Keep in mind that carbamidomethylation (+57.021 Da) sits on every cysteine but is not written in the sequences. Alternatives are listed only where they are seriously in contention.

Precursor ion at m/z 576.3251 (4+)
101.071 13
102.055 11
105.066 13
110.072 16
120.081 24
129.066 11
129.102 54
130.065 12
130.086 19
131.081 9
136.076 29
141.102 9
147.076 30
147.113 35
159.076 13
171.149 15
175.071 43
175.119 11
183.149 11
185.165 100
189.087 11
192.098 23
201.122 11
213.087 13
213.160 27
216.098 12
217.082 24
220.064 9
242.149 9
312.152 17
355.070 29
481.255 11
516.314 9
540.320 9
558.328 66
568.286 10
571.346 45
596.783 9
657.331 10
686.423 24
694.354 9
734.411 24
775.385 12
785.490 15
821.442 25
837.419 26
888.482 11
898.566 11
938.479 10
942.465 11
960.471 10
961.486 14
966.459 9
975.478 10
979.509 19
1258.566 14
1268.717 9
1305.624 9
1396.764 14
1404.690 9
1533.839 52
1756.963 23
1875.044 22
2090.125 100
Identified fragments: 147.113: y1; 558.328: y6; 686.423: y7; 785.490: y8; 898.566: y9; 1268.717: y13; 1396.764: y14; 2090.125: y20; 213.160: b2; 1404.690: b13; 129.102: y1-H2O; 130.086: y1-NH3; 540.320: y6-H2O; 1756.963: y17-H2O; 888.482: b8-H2O; 694.354: b13-NH3^2+; 185.165: a2; 216.098: int(GAS); 101.071: immonium Q; 102.055: immonium E; 110.072: immonium H
Candidate peptides:
  VLSEVHLQQSGPELVKPGASVK (probable)
Modified residues: none
Formula: C102H172N28O32
Error: +0.9 ppm
Cleavages seen: 8 of 21
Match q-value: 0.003
Termini: one end was not made by the enzyme

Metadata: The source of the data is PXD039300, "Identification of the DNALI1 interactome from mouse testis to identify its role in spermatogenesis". The sample was obtained from Mus musculus. The proteins had been digested by trypsin. The software merged each recognised isotope cluster into one peak at charge 1.